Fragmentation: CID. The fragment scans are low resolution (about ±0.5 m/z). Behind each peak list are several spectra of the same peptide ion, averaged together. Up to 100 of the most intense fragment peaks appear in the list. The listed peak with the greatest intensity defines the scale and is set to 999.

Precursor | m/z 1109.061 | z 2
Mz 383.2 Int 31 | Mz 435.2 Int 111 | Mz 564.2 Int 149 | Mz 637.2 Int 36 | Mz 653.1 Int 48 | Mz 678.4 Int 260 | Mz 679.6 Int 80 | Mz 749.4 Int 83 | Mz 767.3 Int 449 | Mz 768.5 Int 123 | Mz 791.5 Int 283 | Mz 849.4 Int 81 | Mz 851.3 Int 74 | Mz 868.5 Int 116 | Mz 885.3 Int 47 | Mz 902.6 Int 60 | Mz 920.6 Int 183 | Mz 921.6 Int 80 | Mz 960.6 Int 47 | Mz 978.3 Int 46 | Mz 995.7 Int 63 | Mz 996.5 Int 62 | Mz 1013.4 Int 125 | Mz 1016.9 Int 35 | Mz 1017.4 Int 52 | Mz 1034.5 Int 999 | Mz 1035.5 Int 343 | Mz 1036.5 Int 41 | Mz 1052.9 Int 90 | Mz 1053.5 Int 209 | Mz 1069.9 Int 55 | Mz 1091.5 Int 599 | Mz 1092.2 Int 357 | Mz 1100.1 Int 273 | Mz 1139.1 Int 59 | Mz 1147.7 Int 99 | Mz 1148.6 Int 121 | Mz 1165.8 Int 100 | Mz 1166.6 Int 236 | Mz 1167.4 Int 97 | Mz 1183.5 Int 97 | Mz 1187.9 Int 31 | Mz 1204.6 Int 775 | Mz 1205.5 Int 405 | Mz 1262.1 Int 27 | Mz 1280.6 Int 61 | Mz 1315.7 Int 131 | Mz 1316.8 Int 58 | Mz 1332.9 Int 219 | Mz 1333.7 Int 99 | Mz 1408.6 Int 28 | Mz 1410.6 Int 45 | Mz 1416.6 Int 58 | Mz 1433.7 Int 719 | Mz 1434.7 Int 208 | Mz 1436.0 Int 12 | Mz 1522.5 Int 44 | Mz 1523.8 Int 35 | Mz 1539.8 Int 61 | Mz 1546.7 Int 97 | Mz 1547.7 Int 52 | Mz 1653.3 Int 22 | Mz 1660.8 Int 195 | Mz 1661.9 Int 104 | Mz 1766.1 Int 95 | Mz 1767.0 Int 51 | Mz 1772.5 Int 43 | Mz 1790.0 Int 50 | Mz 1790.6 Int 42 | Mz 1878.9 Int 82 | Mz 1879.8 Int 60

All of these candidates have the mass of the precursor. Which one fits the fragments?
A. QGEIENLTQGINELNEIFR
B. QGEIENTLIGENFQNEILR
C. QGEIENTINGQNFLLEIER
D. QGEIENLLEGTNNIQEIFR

QGEIENLTQGINELNEIFR, labeled A. The b and y ion matches total 18 for A, 6 for B, 6 for C and 7 for D.

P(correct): 0.99
Explained peaks:
- 435.2: y3
- 564.2: y4
- 678.4: y5
- 791.5: y6
- 920.6: y7
- 1034.5: y8
- 1147.7: y9
- 1204.6: y10
- 1332.9: y11
- 1433.7: y12
- 1546.7: y13
- 1660.8: y14
- 1790.0: y15
- 885.3: b8
- 1013.4: b9
- 1183.5: b11
- 1539.8: b14
- 902.6: y7-H2O
- 1017.4: y8-NH3
- 1315.7: y11-NH3
- 1416.6: y12-NH3
- 653.1: b6-H2O
- 767.3: b7-NH3
- 868.5: b8-NH3
- 1053.5: b10-NH3
- 1166.6: b11-NH3
- 1280.6: b12-NH3
- 1408.6: b13-H2O
- 1878.9: b17-NH3
- 1100.1: prec-H2O(2+)
- 679.6: y5 iso1
- 921.6: y7 iso1
- 1035.5: y8 iso1
- 1167.4: b11-NH3 iso1
- 1205.5: y10 iso1
- 1316.8: y11-NH3 iso1
- 1434.7: y12 iso1
- 1547.7: y13 iso1
- 1661.9: y14 iso1
- 1879.8: b17-NH3 iso1